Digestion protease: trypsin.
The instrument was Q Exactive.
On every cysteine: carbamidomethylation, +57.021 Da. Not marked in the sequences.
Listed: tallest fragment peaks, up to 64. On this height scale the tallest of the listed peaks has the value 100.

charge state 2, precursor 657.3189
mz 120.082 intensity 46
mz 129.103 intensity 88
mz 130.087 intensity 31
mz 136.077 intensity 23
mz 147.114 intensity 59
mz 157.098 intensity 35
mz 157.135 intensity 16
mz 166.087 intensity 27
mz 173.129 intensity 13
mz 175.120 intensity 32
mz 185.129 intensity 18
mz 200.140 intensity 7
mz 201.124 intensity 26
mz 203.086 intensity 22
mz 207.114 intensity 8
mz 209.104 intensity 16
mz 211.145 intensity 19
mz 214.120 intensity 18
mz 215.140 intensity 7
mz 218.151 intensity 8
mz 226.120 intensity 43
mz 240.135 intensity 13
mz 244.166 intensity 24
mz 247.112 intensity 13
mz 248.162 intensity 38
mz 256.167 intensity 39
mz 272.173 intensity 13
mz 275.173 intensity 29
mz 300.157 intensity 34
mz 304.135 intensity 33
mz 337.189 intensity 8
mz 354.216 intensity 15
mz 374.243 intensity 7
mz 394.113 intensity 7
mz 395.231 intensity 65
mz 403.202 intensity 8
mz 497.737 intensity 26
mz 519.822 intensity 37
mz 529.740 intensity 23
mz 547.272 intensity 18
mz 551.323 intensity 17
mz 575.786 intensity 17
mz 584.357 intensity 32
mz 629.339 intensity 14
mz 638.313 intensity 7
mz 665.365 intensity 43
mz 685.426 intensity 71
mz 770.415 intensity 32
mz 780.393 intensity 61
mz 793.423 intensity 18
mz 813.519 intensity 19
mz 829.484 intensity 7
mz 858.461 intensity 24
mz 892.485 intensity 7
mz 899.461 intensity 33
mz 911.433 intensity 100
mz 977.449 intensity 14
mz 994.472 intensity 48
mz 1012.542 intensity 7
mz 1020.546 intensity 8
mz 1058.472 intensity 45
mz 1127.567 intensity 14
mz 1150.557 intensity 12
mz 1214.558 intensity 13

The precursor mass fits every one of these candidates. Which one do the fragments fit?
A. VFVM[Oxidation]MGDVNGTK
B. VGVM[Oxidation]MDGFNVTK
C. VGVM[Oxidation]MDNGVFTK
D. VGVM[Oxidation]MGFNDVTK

C, namely VGVM[Oxidation]MDNGVFTK.

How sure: firm, 98%
Annotation:
y1 147.114
y2 248.162
y3 395.231
y5 551.323
y6 665.365
y7 780.393
y8 911.433
y9 1058.472
y9++ 529.740
y11 1214.558
b2 157.098
b3 256.167
b4 403.202
y1-NH3 130.087
y9-CH4SO 994.472
y9-CH4SO++ 497.737
y11-CH4SO 1150.557
a2 129.103
int(VM[Oxidation]) 247.112
int(GVM[Oxidation]) 304.135
int(M[Oxidation]MD) 394.113
imm. F 120.082